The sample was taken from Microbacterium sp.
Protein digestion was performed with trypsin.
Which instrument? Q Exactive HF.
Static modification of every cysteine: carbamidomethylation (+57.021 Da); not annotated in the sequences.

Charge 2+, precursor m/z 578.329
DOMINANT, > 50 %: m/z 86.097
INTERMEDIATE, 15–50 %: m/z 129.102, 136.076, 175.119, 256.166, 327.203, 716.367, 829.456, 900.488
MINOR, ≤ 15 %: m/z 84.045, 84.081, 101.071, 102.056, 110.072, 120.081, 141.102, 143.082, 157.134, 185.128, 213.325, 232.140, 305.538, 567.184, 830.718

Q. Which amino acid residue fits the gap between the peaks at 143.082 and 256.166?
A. Observed 113.084, residue mass 113.084, matched to leucine or isoleucine (L/I).

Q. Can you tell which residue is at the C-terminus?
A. Arginine, R.

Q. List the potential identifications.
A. AALALGEQVQR
Match confidence: almost certain

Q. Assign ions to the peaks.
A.
y1	175.119
y6	716.367
y7	829.456
y8	900.488
b2	143.082
b3	256.166
b4	327.203
internal AL-CO	157.134
internal AL	185.128
imm. E-H2O	84.045
imm. L/I	86.097
imm. Q	101.071
imm. E	102.056

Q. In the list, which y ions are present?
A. y1, y6, y7 and y8.

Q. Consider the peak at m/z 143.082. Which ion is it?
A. The signal at m/z 143.082 is annotated b2: the first 2 residues (AA), charge 1+.

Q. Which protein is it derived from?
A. Agmatinase (speB, A0ACD4B5B4, Microbacterium maritypicum), residues 107 to 117.